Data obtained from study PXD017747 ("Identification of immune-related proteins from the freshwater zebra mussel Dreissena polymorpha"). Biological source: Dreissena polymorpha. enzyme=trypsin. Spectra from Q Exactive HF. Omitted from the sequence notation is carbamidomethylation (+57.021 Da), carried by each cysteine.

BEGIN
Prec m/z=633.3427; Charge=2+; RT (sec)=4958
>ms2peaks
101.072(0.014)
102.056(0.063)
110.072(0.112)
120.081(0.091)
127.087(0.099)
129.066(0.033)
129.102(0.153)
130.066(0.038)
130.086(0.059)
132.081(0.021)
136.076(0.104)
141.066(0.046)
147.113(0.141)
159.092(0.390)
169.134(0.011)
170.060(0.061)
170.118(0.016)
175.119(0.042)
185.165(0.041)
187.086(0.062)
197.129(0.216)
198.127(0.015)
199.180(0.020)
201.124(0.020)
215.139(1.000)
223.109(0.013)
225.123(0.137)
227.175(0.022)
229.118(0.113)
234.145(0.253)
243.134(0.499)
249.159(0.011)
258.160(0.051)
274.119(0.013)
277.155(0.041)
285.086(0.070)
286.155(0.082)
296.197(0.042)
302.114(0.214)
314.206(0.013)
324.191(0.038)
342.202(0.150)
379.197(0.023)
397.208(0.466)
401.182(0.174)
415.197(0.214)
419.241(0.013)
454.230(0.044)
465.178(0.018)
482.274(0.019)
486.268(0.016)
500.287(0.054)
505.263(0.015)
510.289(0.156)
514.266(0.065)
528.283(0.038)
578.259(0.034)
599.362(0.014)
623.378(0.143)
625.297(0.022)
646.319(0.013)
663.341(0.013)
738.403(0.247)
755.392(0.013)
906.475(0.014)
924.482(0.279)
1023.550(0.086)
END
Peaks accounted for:
147.113  y1
234.145  y2
397.208  y3
510.289  y4
623.378  y5
738.403  y6
924.482  y7
1023.550  y8
243.134  b2
342.202  b3
528.283  b4
129.102  y1-H2O
130.086  y1-NH3
379.197  y3-H2O
906.475  y7-H2O
454.230  y7-NH3^2
225.123  b2-H2O
324.191  b3-H2O
625.297  b5-H2O
102.056  a1
215.139  a2
314.206  a3
500.287  a4
199.180  LI-CO internal
201.124  DL-CO internal
227.175  LI internal
229.118  DL internal
249.159  IY-CO internal
258.160  VW-CO internal
274.119  WD-CO internal
277.155  IY internal
286.155  VW internal
302.114  WD internal
401.182  VWD internal
415.197  WDL internal
505.263  DLIY internal
514.266  LVWD internal
136.076  imm. Y
159.092  imm. W
Ranked matches:
* ELVWDLIYSK (confidence 99%)
PTMs: none
Formula: C61H92N12O17
Mass error: +0.4 ppm
Share of listed intensity explained: 82%
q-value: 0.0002
Protein: Transglutaminase-like domain-containing protein (DPMN_165243, A0A9D4EVQ6)
Residues: 664-673
Taxon: Dreissena polymorpha
Observed mass: 1264.671 Da